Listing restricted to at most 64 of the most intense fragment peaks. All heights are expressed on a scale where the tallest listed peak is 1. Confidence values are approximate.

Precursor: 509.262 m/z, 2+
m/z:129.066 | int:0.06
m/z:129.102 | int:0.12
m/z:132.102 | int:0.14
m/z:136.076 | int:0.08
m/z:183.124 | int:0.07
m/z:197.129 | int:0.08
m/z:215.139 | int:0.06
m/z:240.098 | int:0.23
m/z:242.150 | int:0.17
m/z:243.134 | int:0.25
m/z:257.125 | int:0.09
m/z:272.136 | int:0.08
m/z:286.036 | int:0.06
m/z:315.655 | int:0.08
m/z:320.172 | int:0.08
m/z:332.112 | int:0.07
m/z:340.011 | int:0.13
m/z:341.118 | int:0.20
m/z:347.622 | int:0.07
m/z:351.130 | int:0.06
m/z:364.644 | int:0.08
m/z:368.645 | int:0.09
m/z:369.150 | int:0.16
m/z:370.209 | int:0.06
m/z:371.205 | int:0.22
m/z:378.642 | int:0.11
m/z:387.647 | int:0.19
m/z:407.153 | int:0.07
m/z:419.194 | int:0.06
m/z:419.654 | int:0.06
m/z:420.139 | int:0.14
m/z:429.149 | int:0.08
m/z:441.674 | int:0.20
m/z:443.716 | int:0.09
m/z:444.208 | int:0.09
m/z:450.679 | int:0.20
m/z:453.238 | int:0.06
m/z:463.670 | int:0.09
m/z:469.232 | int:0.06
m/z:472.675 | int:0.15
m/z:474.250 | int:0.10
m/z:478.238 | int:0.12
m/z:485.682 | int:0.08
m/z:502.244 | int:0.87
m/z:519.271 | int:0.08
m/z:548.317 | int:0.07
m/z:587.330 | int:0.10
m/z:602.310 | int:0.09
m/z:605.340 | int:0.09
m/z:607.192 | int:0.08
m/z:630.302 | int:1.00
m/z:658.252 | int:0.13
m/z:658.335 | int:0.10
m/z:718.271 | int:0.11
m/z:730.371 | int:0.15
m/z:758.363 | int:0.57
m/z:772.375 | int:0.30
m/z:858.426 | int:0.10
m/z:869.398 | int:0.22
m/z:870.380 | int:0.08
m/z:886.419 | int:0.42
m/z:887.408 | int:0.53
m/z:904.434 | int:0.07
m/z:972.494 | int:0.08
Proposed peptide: RDVMQQQL
Posterior probability: 0.99
Lower-ranked matches: nothing close
Calculated mass: 1016.5073 Da; Matched intensity: 46%; Bonds covered: 6 of 7; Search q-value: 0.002; Source protein: Lamin-B2 (LMNB2, Q03252); Residues: 364-371; Taxon: Homo sapiens; Stretches of unproven order: R1-D2
Peak labels: 132.102 y1, 272.136 b2, 371.205 b3, 502.244 b4, 630.302 b5, 315.655 b5 2+, 758.363 b6, 886.419 b7, 443.716 b7 2+, 242.150 y2-H2O, 243.134 y2-NH3, 370.209 y3-H2O, 869.398 b7-NH3, 474.250 a4, 602.310 a5, 730.371 a6, 858.426 a7

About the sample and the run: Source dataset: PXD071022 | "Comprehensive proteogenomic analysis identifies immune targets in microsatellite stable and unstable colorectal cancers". The sample was prepared from Homo sapiens. Sample details: material: primary tumor tissue (large intestine); clinical group: colorectal adenocarcinoma; extract: HLA class I peptides (W6/32 immunoprecipitation). Data were acquired on peptides that had not been treated with a protease. Measurements were performed with Orbitrap Ascend as the instrument.